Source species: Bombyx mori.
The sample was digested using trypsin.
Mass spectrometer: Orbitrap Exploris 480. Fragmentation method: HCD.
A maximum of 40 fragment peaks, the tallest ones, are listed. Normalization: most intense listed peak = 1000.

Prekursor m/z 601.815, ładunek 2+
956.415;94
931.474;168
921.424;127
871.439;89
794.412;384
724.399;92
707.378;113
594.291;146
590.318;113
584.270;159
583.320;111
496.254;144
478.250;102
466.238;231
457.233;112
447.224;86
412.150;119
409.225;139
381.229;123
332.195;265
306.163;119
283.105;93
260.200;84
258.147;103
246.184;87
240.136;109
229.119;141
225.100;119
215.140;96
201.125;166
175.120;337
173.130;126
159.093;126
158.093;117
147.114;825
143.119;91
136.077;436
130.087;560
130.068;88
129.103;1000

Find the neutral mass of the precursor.
Neutral mass = 2 × (m/z − 1.00728) = 1201.615 Da.

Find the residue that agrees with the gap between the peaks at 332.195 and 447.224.
That is a gap of 115.029, so it matches aspartate (D) (residue mass 115.027).

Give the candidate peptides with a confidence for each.
TGIHSIFDGQK
How sure: secure, 99%
Alternative assignments: none

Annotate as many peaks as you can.
mz,ion
129.103,y1-H2O+
130.087,y1-NH3+
147.114,y1+
173.130,internal-SI-CO
201.125,internal-SI
225.100,internal-HS
258.147,y2-NH3+
332.195,y3+
381.229,a4+
409.225,b4+
447.224,y4+
457.233,y8-H2O++
466.238,y8++
478.250,b5-H2O+
496.254,b5+
594.291,y5+
707.378,y6+
794.412,y7+
871.439,b8+
931.474,y8+

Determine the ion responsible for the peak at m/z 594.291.
m/z 594.291 is labelled y5+, which refers to the last 5 residues (FDGQK), charge 1+.

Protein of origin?
Serpin-32 (C0J8I1), residues 307 to 317.

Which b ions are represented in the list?
b4, b5 and b8.